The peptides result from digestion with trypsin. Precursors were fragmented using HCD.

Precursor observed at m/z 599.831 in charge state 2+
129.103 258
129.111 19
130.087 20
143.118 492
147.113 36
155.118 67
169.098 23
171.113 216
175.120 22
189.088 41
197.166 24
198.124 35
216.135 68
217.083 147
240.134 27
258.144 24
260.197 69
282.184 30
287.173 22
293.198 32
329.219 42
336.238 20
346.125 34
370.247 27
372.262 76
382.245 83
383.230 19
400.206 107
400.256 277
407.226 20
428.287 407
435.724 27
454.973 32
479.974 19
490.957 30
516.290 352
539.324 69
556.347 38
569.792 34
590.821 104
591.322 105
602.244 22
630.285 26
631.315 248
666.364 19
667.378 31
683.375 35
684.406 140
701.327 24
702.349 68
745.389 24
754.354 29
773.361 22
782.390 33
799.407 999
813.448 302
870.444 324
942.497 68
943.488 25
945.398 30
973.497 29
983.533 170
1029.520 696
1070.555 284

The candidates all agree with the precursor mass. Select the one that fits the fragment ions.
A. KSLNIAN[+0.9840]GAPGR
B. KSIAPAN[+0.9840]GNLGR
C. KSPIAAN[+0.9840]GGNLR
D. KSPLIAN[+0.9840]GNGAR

Answer: B
Count of matched b and y ions: 8 for A, 14 for B, 8 for C and 4 for D.

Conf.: secure
Labelled peaks: 143.118: internal LG-CO; 169.098: internal AP; 171.113: internal LG; 175.120: y1; 198.124: b2-H2O; 216.135: b2; 240.134: internal APA; 282.184: internal IAP; 329.219: b3; 372.262: a4; 382.245: b4-H2O; 383.230: b4-NH3; 400.206: y8 2+; 400.256: b4; 435.724: y9 2+; 516.290: y5; 590.821: precursor-H2O 2+; 591.322: precursor-NH3 2+; 631.315: y6; 683.375: b7; 702.349: y7; 782.390: y8-NH3; 799.407: y8; 870.444: y9; 983.533: y10; 1070.555: y11